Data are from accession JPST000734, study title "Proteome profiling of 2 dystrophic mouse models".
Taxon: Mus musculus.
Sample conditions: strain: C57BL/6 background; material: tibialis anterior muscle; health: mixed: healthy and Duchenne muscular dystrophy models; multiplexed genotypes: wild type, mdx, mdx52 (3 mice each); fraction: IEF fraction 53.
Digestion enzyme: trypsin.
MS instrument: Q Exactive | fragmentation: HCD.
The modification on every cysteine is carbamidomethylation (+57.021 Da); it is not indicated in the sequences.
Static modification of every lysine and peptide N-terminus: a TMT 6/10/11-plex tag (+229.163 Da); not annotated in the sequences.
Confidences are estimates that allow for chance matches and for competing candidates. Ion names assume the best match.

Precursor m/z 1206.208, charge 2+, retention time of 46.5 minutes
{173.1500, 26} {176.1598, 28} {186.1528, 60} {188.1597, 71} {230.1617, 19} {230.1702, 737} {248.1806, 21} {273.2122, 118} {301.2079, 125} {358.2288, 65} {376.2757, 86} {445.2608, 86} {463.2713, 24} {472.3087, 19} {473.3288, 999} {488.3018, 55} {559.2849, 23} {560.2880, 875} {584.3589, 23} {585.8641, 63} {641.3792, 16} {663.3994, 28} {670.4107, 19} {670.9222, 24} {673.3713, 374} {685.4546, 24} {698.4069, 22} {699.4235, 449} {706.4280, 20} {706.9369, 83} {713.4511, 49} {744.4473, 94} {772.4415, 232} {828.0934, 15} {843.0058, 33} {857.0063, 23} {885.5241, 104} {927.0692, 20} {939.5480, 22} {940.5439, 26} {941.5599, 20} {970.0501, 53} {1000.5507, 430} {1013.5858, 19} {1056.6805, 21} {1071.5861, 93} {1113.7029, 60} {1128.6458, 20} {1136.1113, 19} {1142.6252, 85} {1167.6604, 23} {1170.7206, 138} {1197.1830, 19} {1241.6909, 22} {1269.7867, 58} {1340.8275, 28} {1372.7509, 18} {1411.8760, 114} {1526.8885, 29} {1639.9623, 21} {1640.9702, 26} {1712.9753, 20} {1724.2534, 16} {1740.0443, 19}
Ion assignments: 230.1702 tag ion, 273.2122 a1, 301.2079 b1, 358.2288 b2, 376.2757 y1, 445.2608 b3, 472.3087 internal-GGK, 473.3288 y2, 560.2880 b4, 584.3589 y3-H2O, 641.3792 internal-GKPE, 670.9222 y9²⁺, 673.3713 b5, 699.4235 y4, 744.4473 a6, 772.4415 b6, 857.0063 b14²⁺, 885.5241 b7, 970.0501 b16²⁺, 1000.5507 b8, 1056.6805 y5, 1071.5861 b9, 1113.7029 y6, 1142.6252 b10, 1170.7206 y7, 1241.6909 b11, 1269.7867 y8, 1340.8275 y9, 1411.8760 y10, 1526.8885 y11, 1639.9623 y12, 1640.9702 y12 isotope, 1712.9753 b14
Match: AGSDLVLDAAVGGKPEPK
Confidence in the match: 99%
Monoisotopic mass: 2410.4040 Da
Matched intensity: 86%
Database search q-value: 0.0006
Protein: Titin (Ttn, A2ASS6)
Protein positions: 30850-30867
Taxon: Mus musculus
Stretches of unproven order: P15-E16